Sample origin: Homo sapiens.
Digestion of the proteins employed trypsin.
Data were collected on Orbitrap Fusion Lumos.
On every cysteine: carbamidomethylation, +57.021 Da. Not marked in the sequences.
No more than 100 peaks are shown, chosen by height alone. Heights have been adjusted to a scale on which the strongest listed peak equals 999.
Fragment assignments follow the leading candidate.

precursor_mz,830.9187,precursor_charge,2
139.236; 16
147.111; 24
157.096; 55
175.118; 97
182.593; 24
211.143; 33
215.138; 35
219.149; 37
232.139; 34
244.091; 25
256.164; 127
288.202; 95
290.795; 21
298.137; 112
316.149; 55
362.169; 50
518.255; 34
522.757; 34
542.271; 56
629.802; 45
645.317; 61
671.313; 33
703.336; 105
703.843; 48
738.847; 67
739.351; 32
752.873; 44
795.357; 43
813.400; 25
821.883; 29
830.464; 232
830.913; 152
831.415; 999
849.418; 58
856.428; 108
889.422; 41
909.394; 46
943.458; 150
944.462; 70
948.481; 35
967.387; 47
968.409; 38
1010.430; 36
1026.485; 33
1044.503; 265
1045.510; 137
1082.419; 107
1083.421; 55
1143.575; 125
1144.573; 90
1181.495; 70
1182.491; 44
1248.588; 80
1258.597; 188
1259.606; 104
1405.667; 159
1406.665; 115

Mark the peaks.
y1 +R 175.118, y2 +G 232.139, y4 +FY 542.271, y5 +E 671.313, y7 +GK 856.428, y8 +S 943.458, y9 +T 1044.503, y9^2 522.757, y10 +V 1143.575, y11 +D 1258.597, y11^2 629.802, y12 +F 1405.667, y12^2 703.336, y13^2 +V 752.873, b2 +GV 157.096, b3 +V 256.164, b5 +FD 518.255, y9-18 1026.485, precursor^2 830.913, internal-DVT-18 298.137, internal-DVT 316.149, internal-VFD 362.169, y12^2 13C 703.843, y8 13C 944.462, y9 13C 1045.510, y10 13C 1144.573, y11 13C 1259.606, y12 13C 1406.665

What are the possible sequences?
GVVFDVTSGKEFYGR (confident, 99%)

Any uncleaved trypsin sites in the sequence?
Missed after K10; count 1.

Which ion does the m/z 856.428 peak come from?
m/z 856.428 is labelled y7, which refers to the last 7 residues (GKEFYGR), charge 1+.

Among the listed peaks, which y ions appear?
y1, y2, y4, y5, y7, y8, y9, y10, y11, y12 and y13.